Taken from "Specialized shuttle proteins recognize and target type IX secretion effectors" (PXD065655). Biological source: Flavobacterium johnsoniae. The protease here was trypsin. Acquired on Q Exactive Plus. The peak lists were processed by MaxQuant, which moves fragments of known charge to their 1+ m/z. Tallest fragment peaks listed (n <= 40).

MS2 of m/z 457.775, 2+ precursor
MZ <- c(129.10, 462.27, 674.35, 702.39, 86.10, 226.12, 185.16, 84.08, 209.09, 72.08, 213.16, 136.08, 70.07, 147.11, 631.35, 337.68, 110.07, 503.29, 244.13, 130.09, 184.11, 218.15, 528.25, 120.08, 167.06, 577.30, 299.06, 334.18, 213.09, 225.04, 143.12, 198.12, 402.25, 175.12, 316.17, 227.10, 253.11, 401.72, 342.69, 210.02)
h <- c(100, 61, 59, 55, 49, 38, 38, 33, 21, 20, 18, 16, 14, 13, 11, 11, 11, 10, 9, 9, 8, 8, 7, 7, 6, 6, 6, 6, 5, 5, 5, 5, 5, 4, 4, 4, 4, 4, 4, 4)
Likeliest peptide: IVAQTVAGR, 0.99
Formula: C39H71N13O12 | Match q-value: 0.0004 | Stretches of unproven order: I1-V2, V6-G8
Fragment assignments:
| m/z | ion |
|---|---|
| 72.08 | imm V |
| 86.10 | imm L/I |
| 175.12 | y1+ |
| 185.16 | a2+ |
| 213.16 | b2+ |
| 342.69 | y7-H2O++ |
| 402.25 | y4+ |
| 503.29 | y5+ |
| 631.35 | y6+ |
| 702.39 | y7+ |